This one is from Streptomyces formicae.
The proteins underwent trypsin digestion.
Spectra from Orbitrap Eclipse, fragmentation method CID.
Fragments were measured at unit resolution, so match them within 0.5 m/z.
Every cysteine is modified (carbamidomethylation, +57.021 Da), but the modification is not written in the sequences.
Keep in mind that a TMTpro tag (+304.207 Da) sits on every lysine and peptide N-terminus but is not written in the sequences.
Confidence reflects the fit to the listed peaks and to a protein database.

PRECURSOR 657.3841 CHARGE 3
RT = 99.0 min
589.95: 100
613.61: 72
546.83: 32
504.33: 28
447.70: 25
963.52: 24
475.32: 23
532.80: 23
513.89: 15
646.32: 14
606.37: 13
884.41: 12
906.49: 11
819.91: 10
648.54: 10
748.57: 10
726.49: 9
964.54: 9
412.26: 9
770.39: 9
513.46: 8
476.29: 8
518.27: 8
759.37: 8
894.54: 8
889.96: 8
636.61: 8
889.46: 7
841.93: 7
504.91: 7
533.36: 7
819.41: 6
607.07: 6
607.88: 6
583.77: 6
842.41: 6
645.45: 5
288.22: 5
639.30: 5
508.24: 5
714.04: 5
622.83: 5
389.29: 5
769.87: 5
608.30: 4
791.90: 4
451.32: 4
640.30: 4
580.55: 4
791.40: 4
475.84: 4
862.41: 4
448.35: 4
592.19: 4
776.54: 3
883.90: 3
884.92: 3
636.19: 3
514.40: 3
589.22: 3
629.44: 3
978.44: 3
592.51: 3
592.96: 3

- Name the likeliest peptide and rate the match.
  GLPPGPAIGFLQETLR (prob. 99%)

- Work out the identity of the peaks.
  m/z 288.22: y2
m/z 389.29: y3
m/z 412.26: b6²⁺
m/z 475.32: b2
m/z 504.33: b8²⁺
m/z 518.27: y4
m/z 532.80: b9²⁺
m/z 606.37: b10²⁺
m/z 622.83: y11²⁺
m/z 646.32: y5
m/z 726.49: b5
m/z 748.57: y14²⁺
m/z 759.37: y6
m/z 791.40: b13²⁺
m/z 841.93: b14²⁺
m/z 894.54: b7
m/z 906.49: y7
m/z 963.52: y8
m/z 964.54: y8 13C